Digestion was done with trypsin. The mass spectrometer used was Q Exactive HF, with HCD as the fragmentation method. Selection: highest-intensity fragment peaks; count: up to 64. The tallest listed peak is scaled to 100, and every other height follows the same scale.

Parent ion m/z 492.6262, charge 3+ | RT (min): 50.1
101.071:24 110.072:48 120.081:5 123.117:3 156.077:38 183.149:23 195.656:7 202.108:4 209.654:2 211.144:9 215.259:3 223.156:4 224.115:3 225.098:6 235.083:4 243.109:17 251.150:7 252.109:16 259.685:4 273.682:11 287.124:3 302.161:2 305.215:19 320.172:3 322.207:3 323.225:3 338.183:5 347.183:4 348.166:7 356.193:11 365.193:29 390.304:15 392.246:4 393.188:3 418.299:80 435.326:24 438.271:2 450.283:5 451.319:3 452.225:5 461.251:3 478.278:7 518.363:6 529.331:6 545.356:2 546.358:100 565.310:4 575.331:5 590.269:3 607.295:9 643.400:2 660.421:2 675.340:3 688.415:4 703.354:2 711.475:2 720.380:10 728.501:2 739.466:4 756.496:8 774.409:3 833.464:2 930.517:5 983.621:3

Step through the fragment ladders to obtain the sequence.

The precursor at m/z 492.6262 with charge 3+ has a neutral mass of 1474.857 Da.

y series (read from the C-terminus; start 19.018, water plus a proton):
y1 156.077: +137.059 = H
y2 243.109: +87.032 = S
y3 356.193: +113.084 = L/I
y5 607.295: +251.102 = a gap, perhaps H + N
y6 720.380: +113.085 = L/I
y7 833.464: +113.084 = L/I
y8 930.517: +97.053 = P
From the last y ion to the whole peptide (MH+): 545.35 = a gap, perhaps L/I + Q, after taking off the terminal +304.21

b series read N-terminus first; origin at a proton (1.007):
b1 418.299: +417.292 = L/I with the terminal +304.21
b2 546.358: +128.059 = Q
b4 756.496: +210.138 = a gap, perhaps L/I + P
b6 983.621: +227.125 = a gap, perhaps A + R, or L/I + N, or Q + V

Across the two ladders, b 983.621 to the complement of y 607.295: 114.04 = N
Across the two ladders, b 983.621 to the complement of y 356.193: 137.06 = H

It matches [TMTpro]-LQPLLNHLSH, which is 1474.858 Da by calculation. Caveat: nothing in these steps tells L from I.

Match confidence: confident, 99%
Labelled peaks: y1 156.077 | y2 243.109 | y3 356.193 | y5 607.295 | y6 720.380 | y7 833.464 | y8 930.517 | b1 418.299 | b2 546.358 | b4 756.496 | b6 983.621 | y2-H2O 225.098 | y3-H2O 338.183 | y5-NH3 590.269 | y6-NH3 703.354 | b2-NH3 529.331 | b4-NH3 739.466 | a1 390.304 | a2 518.363 | a4 728.501 | PL-CO internal 183.149 | PL internal 211.144 | HL-CO internal 223.156 | NH-CO internal 224.115 | HL internal 251.150 | NH internal 252.109 | LNH internal 365.193 | PLLN internal 438.271 | NHLS internal 452.225 | LLNH internal 478.278 | PLLNH internal 575.331 | PLLNHL internal 688.415 | Q immonium 101.071 | H immonium 110.072 | intact tag 305.215